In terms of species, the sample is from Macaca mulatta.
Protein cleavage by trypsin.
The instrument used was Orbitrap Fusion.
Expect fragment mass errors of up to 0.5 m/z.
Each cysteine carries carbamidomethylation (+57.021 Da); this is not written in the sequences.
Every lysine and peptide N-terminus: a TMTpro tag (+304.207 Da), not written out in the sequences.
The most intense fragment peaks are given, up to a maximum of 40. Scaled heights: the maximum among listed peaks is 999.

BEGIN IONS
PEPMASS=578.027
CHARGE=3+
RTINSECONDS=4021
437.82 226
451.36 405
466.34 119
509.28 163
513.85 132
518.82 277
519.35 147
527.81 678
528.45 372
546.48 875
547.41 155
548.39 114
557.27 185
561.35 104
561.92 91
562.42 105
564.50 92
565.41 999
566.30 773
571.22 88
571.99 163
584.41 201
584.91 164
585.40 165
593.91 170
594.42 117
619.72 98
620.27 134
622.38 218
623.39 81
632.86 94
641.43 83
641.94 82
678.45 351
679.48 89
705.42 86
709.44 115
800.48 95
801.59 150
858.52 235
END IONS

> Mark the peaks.
y1 +K = 451.36 | y2 +N = 565.41 | y3 +I = 678.45 | y6 2+ +GPV = 466.34 | y9 2+ +PGT = 593.91 | b3 +GIA = 546.48 | b6 +PGT = 801.59 | b7 +G = 858.52 | b9 2+ +PV = 527.81 | b10 2+ +I = 584.41 | b11 2+ +N = 641.43 | y3 isotope = 679.48

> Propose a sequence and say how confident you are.
#1 GIAPGTGPVINK 0.99

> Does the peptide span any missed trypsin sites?
No, none.

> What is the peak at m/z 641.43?
m/z 641.43 is identified as b11 2+, representing the first 11 residues (GIAPGTGPVIN), charge 2+.

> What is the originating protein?
UPAR/Ly6 domain-containing protein (EGK_10843, F7H350), residues 52 to 63; the same sequence is also encoded elsewhere (other genes: 1).

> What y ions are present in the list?
y1, y2, y3, y6 and y9.